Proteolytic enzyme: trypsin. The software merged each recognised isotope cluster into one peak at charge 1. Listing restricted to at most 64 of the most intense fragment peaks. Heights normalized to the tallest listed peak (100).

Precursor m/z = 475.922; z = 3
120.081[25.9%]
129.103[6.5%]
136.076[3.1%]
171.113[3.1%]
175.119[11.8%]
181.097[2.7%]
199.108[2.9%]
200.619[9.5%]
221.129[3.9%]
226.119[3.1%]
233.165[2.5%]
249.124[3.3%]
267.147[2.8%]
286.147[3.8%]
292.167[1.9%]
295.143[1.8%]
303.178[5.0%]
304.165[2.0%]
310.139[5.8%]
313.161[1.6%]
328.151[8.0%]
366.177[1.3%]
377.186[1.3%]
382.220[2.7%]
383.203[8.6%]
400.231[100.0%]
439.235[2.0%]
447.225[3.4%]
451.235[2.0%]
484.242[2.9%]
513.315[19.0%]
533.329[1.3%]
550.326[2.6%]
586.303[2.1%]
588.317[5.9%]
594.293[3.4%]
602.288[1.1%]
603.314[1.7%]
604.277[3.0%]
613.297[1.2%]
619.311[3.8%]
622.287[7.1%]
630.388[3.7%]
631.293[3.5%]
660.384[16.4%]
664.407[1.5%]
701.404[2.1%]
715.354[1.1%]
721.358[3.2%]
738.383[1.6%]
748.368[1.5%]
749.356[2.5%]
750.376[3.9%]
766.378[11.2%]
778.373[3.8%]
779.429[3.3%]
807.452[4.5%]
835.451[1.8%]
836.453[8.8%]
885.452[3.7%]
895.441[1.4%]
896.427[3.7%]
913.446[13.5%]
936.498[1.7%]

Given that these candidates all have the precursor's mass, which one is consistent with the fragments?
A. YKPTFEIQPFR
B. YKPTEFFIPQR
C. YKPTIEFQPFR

Selected: B, YKPTEFFIPQR.

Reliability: 0.98
Fragment assignments:
400.23 → y3
120.08 → imm. F
513.32 → y4
660.38 → y5
913.45 → b7
175.12 → y1
766.38 → b6
200.62 → y3++
383.20 → y3-NH3
328.15 → PTE internal
622.29 → PTEFF internal
310.14 → PTE-H2O internal
303.18 → y2
807.45 → y6
619.31 → b5
885.45 → a7
896.43 → b7-NH3
136.08 → imm. Y
171.11 → PT-CO internal
226.12 → PQ internal
199.11 → PT internal
382.22 → y3-H2O
181.10 → PT-H2O internal
749.36 → b6-NH3
292.17 → b2
295.14 → FF internal
936.50 → y7
738.38 → a6
748.37 → b6-H2O
895.44 → b7-H2O
602.29 → b5-NH3